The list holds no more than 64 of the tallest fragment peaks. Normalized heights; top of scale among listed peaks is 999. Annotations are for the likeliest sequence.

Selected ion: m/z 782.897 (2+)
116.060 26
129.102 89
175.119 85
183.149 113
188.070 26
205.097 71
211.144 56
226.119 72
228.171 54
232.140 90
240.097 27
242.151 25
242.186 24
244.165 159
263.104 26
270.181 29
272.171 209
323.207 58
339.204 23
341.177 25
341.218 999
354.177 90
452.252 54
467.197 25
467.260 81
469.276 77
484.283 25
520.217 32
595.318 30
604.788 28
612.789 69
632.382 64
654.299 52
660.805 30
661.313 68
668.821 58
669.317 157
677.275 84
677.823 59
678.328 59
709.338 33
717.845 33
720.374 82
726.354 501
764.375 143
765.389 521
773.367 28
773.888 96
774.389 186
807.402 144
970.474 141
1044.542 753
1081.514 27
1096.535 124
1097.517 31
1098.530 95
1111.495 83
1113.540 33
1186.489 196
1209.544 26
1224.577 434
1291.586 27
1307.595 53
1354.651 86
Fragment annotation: y3 341.218; y12++ 726.354; b10 1224.577; precursor-NH3++ 774.389; y2 244.165; y11-NH3++ 669.317; y7 807.402; y8 970.474; a2 183.149; precursor-H2O++ 773.888; y9 1098.530; internal PQQ 354.177; y1-H2O 129.102; y11 1354.651; y6 720.374; b4 467.260; y4 469.276; internal PQ 226.119; b10++ 612.789; b11++ 661.313; y11++ iso1 678.328; y11++ 677.823; y3-H2O 323.207; y11-H2O++ 668.821; b2 211.144; y4-NH3 452.252; y12-NH3++ 717.845; b5 595.318; y10-H2O++ 604.788; y9-NH3 1081.514; internal SGH(+57.02)Q 467.197; b3 339.204
Shortlist:
* LPQQQYSGH(+57.02)QPPK | more likely than not, 75%

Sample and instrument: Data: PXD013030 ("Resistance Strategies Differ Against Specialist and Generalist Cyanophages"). Experimental condition: organism: Synechococcus; treatment: uninfected. Protease for the digest: trypsin. Instrument = Q Exactive; fragmentation = HCD.